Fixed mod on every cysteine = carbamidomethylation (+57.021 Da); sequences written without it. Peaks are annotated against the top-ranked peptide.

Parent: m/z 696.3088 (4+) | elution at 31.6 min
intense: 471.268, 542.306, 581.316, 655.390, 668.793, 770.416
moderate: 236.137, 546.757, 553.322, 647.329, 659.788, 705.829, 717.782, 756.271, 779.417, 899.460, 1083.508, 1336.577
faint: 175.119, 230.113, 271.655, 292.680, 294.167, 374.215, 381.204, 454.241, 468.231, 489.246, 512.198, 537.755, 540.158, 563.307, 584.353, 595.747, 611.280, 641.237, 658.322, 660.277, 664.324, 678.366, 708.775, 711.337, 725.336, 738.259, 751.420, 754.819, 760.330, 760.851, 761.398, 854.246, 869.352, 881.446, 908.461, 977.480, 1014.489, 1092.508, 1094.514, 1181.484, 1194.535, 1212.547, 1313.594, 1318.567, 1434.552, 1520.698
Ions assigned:
mz,ion
581.316,b6
678.366,b7 +P
1318.567,b25++
760.330,y14-NH3++
563.307,b6-H2O
1194.535,b23-H2O++
Call: RRGGPGPGM[Oxidation]M[Oxidation]CGAVSDLLSDTEEDDK, 40%

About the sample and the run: The sample was taken from Mus musculus. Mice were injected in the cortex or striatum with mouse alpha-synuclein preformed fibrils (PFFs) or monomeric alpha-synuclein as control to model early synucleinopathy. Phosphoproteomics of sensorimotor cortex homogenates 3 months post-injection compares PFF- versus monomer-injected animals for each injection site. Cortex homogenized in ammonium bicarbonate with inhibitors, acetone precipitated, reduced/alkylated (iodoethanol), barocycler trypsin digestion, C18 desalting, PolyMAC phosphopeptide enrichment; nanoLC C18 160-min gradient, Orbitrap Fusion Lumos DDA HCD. Sample details: strain: C57; material: sensorimotor cortex homogenate; treatment: monomeric alpha-synuclein (control); time: 3 months post-injection; extract: phosphopeptide enrichment (PolyMAC). Protein digestion was performed with trypsin. Instrument = Orbitrap Fusion Lumos; fragmentation = HCD.